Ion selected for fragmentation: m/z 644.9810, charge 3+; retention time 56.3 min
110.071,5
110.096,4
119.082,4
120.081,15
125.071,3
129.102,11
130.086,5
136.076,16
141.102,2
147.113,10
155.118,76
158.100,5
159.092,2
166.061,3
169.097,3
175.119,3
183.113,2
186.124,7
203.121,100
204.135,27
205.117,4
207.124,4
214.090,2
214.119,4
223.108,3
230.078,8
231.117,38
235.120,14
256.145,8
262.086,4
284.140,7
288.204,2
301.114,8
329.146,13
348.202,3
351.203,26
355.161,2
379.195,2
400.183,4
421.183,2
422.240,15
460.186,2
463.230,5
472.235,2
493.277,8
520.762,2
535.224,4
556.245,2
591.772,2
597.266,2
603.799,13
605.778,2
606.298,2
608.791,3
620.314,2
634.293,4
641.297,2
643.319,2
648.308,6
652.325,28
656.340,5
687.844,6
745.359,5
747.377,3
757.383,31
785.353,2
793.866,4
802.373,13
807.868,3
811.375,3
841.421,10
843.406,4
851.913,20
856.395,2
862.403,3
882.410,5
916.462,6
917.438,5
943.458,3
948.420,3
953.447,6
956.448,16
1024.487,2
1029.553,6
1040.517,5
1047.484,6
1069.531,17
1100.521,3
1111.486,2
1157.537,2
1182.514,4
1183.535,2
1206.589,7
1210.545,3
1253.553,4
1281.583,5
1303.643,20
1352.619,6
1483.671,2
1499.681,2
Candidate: VMVNDAPHLDGQYAAFGK
Probability: 99%
Other contenders: none
Calculated mass: 1931.9200 Da | Precursor error: +0.6 ppm | Share of listed intensity explained: 65% | Bonds covered: 16 of 17 | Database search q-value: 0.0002 | Protein match: Peptidyl-prolyl cis-trans isomerase (GQ588_03165, A0A857DGW0) | Position in protein: 109-126 | Precursor neutral mass: 1931.921 Da | Peptide ends: one end was not made by the enzyme | Stretches of unproven order: G11-Q12
Fragment assignments:
mz,ion
147.113,y1
204.135,y2
351.203,y3
422.240,y4
493.277,y5
656.340,y6
841.421,y8
956.448,y9
1069.531,y10
1206.589,y11
603.799,y11++
1303.643,y12
652.325,y12++
687.844,y13++
745.359,y14++
802.373,y15++
851.913,y16++
917.438,y17++
231.117,b2
129.102,y1-H2O
130.086,y1-NH3
186.124,y2-H2O
643.319,y12-H2O++
793.866,y15-NH3++
843.406,y16-NH3++
856.395,b16-H2O++
203.121,a2
141.102,int AP-CO
169.097,int AP
207.124,int PH-CO
214.119,int VN
230.078,int ND
235.120,int PH
301.114,int NDA
329.146,int VND
348.202,int PHL
400.183,int VNDA
421.183,int DAPH
460.186,int MVND
463.230,int PHLD
648.308,int PHLDGQ
110.071,imm(H)
120.081,imm(F)
136.076,imm(Y)

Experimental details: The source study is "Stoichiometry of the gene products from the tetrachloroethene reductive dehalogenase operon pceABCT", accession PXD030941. organism=Dehalobacter restrictus. For digestion, trypsin was used. These are HCD spectra acquired on Orbitrap Exploris 480.